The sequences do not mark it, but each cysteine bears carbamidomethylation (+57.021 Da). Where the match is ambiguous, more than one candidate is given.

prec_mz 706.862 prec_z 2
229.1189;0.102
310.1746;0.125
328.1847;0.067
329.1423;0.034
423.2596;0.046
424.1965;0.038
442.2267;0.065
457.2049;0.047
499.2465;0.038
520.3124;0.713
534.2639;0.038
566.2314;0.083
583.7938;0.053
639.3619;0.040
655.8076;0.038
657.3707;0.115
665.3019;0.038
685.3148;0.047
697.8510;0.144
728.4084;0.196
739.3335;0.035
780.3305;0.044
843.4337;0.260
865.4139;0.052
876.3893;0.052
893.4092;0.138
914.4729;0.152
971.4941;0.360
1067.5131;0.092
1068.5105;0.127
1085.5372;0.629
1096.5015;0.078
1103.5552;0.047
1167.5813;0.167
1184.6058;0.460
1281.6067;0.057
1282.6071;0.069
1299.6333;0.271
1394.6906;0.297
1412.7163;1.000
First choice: IDVNGADAHPLYK, 99%
Chemical formula: C63H97N17O20 | Theoretical neutral mass: 1411.7096 Da | From protein: Glutathione peroxidase (CCNA_01804, A0A0H3C8V1) | Taxon: Caulobacter vibrioides | Neutral mass: 1411.709 Da
Matched peaks:
mz,ion
229.1189,b_2
310.1746,y_2
328.1847,b_3
423.2596,y_3
442.2267,b_4
499.2465,b_5
520.3124,y_4
534.2639,y_10-H2O++
657.3707,y_5
685.3148,b_7
697.8510,parent-H2O++
728.4084,y_6
843.4337,y_7
865.4139,a_9
876.3893,b_9-NH3
893.4092,b_9
914.4729,y_8
971.4941,y_9
1068.5105,y_10-NH3
1085.5372,y_10
1103.5552,b_11
1167.5813,y_11-NH3
1184.6058,y_11
1282.6071,y_12-NH3
1299.6333,y_12
1412.7163,parent

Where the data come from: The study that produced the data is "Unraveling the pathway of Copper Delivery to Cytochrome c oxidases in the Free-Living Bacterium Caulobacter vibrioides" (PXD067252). The sample was obtained from Caulobacter vibrioides NA1000. Conditions of this sample: strain: NA1000; material: whole cells. Peptides were produced with trypsin as the protease. Acquired on timsTOF Pro.